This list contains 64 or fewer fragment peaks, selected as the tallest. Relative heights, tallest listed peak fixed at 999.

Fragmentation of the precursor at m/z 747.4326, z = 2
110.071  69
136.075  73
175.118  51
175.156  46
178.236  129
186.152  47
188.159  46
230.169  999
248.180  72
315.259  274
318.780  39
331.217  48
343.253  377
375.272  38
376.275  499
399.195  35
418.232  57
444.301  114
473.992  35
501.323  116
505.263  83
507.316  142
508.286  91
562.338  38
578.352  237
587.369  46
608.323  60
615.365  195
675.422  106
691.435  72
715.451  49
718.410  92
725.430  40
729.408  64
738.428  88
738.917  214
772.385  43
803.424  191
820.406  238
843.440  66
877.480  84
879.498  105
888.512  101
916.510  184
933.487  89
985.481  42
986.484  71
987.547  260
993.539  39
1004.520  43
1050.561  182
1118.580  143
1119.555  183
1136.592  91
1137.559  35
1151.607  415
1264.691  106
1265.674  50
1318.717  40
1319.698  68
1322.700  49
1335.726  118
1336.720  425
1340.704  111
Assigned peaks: 376.28 y1, 507.32 y2, 578.35 y3, 691.44 y4, 879.50 y6, 993.54 y7, 1050.56 y8, 1151.61 y9, 343.25 b1, 444.30 b2, 501.32 b3, 615.37 b4, 803.42 b6, 916.51 b7, 987.55 b8, 1118.58 b9, 315.26 a1, 587.37 a4, 888.51 a7, 738.43 p-H2O++, 738.92 p-NH3++, 230.17 cleaved tag
Match: (tmt)-ITGNMGLAMK(tmt), firm
Mods: a TMT 6/10/11-plex tag on the N-terminus and a TMT 6/10/11-plex tag on K10
Chemical formula: C59[13C]8H118N14[15N]2O17S2
Monoisotopic mass: 1492.8511 Da
Precursor mass error: -0.3 ppm
Explained intensity: 60%
Bond coverage: 8 of 9
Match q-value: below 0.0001
Protein's organism: Felis catus
Observed mass: 1492.851 Da
Likely also present: (tmt)-GMSISDLADK(tmt) [z=2] - 418.23 b2, 505.26 b3, 562.34 y3, 675.42 y4, 820.41 b6, 877.48 y6, 933.49 b7, 1004.52 b8, 1119.56 b9

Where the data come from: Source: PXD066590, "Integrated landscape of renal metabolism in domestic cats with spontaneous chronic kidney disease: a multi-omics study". Organism(s): Felis catus. Sample conditions: material: kidney cortex. The proteins had been digested by trypsin. Measurements were performed with Orbitrap Fusion Lumos as the instrument.